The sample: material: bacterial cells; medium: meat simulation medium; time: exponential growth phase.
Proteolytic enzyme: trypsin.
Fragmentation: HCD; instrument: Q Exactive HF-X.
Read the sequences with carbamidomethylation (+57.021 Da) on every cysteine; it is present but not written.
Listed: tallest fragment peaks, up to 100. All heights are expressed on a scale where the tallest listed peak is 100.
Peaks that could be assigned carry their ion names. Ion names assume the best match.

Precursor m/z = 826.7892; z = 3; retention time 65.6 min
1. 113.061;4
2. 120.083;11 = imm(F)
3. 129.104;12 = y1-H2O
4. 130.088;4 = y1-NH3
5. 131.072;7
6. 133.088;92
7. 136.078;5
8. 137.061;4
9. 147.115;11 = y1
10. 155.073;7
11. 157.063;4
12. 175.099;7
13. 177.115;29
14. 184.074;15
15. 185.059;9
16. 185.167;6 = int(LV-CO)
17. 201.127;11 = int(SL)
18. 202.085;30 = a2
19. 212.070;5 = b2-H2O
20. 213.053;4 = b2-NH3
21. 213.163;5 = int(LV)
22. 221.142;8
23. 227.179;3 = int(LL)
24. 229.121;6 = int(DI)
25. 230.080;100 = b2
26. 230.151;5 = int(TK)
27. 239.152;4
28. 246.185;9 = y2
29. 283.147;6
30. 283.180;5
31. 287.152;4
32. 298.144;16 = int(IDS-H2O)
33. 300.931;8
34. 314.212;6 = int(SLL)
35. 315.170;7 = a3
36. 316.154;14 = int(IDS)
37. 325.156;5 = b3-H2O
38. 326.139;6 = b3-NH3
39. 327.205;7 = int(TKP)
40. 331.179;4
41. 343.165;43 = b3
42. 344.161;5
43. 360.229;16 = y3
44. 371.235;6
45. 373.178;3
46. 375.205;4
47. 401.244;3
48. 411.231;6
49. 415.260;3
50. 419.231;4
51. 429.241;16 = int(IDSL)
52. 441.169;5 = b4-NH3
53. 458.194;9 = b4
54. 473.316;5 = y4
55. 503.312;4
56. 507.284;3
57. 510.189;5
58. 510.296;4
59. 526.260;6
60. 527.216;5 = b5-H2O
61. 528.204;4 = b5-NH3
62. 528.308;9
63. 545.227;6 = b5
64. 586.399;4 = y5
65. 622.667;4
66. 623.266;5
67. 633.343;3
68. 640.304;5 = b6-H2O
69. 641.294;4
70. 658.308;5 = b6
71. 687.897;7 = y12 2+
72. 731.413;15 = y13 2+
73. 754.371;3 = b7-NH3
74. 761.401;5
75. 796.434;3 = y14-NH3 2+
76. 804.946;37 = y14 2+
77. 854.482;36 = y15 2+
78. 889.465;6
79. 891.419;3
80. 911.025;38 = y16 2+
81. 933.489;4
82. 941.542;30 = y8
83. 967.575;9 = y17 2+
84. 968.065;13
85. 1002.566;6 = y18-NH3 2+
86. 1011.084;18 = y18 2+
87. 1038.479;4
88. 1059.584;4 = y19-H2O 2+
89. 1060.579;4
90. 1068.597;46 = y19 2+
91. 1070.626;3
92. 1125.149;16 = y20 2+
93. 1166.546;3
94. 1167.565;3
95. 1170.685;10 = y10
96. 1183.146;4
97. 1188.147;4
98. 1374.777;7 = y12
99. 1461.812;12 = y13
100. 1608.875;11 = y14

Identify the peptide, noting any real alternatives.
NDIDSLLVFSGFTKPEELLNVK - firm

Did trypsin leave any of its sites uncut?
No.